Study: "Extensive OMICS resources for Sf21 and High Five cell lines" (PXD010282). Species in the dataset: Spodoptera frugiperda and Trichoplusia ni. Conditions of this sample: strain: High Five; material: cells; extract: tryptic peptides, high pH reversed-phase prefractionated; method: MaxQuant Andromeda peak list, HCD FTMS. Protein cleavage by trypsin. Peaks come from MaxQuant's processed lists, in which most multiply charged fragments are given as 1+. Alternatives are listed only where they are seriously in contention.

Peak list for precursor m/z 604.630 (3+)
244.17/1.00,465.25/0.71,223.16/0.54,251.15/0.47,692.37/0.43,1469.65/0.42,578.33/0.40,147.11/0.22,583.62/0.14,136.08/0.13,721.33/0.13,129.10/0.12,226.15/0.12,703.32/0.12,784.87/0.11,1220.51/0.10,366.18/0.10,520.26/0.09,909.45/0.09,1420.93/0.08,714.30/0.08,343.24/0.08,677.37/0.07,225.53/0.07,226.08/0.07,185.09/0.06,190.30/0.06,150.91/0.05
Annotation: 147.11 (y1) | 244.17 (y2) | 343.24 (y3) | 251.15 (b2) | 366.18 (b3) | 465.25 (b4) | 578.33 (b5) | 692.37 (b6) | 1469.65 (b12) | 129.10 (y1-18) | 226.15 (y2-18) | 677.37 (y6-64) | 223.16 (a2) | 136.08 (imm Y)
Match: HLDVINESYM(+15.99)HNVPK
How sure: very high, 99%
Elemental formula: C79H122N22O25S
Theoretical neutral mass: 1810.8672 Da
Share of listed intensity explained: 79%
Backbone bonds with an ion: 8 of 14
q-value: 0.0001
Protein: BolA-like protein DDB_G0274169 (LOC113500454, A0A7E5W9B6)
Measured neutral mass: 1810.868 Da